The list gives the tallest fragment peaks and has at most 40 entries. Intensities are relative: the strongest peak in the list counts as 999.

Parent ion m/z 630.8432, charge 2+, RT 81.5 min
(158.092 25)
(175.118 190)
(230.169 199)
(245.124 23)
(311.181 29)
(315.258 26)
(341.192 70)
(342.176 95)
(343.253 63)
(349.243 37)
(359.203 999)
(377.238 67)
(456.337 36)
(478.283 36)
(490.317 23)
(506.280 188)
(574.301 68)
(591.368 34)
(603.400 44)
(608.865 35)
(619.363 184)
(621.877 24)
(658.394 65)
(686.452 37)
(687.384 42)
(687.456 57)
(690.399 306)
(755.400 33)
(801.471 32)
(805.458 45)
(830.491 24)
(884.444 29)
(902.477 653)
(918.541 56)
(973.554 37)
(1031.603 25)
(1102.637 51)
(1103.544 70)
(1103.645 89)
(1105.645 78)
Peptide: (+229.16)-FELAPDPSR
Confidence in the match: 99%
Molecular formula: C54[13C]4H90N13[15N]O17
Mass error: +0.4 ppm
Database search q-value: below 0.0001
Protein match: Cytochrome P450 family 4 subfamily A member 11 (CYP4A11, A0ABI7ZPL5)
Taxon: Felis catus
Neutral mass: 1259.672 Da
Assignments:
(158.092 25) [y1-NH3]
(175.118 190) [y1]
(230.169 199) [cleaved tag]
(245.124 23) [y2-NH3]
(311.181 29) [?]
(315.258 26) [?]
(341.192 70) [y3-H2O]
(342.176 95) [y3-NH3]
(343.253 63) [?]
(349.243 37) [a1]
(359.203 999) [y3]
(377.238 67) [b1]
(456.337 36) [?]
(478.283 36) [a2]
(490.317 23) [?]
(506.280 188) [b2]
(574.301 68) [?]
(591.368 34) [a3]
(603.400 44) [?]
(608.865 35) [?]
(619.363 184) [b3]
(621.877 24) [?]
(658.394 65) [?]
(686.452 37) [?]
(687.384 42) [?]
(687.456 57) [?]
(690.399 306) [b4]
(755.400 33) [y7]
(801.471 32) [?]
(805.458 45) [?]
(830.491 24) [?]
(884.444 29) [y8]
(902.477 653) [b6]
(918.541 56) [?]
(973.554 37) [?]
(1031.603 25) [?]
(1102.637 51) [?]
(1103.544 70) [?]
(1103.645 89) [?]
(1105.645 78) [?]

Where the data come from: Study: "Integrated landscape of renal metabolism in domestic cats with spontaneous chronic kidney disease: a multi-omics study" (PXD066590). The sample comes from Felis catus. Proteins were cut into peptides with trypsin. The data come from Orbitrap Fusion Lumos.